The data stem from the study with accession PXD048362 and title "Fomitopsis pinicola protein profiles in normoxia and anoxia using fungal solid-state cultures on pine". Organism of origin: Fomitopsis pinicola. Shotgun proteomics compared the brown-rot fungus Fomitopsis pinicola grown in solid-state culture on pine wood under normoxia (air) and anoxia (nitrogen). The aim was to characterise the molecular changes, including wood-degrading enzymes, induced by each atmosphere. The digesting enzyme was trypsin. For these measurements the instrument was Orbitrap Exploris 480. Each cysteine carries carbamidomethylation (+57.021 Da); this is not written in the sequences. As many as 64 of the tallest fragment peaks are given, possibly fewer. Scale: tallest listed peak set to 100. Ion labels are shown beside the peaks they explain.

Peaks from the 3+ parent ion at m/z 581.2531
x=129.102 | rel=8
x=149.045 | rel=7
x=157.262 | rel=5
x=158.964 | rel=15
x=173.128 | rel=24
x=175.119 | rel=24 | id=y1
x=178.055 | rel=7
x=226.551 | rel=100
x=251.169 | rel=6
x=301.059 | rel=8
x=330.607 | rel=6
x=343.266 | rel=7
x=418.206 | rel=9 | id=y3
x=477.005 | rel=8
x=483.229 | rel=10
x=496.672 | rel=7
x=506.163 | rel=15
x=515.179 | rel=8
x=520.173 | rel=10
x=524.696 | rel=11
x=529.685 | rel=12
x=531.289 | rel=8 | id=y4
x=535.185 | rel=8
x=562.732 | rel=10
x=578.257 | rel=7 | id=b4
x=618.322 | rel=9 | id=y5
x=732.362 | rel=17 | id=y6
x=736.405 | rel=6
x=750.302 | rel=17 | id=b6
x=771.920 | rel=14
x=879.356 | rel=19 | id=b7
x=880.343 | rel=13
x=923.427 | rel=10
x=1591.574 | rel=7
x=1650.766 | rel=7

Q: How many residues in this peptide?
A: Length: 14 residues.

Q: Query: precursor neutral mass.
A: 1740.737 Da; that is (m/z − 1.00728) times 3.

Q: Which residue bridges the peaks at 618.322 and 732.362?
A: For a gap of 114.040, the match is asparagine (N), with residue mass 114.043.

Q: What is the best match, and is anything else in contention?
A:
- REYEGDEMNSINER - confident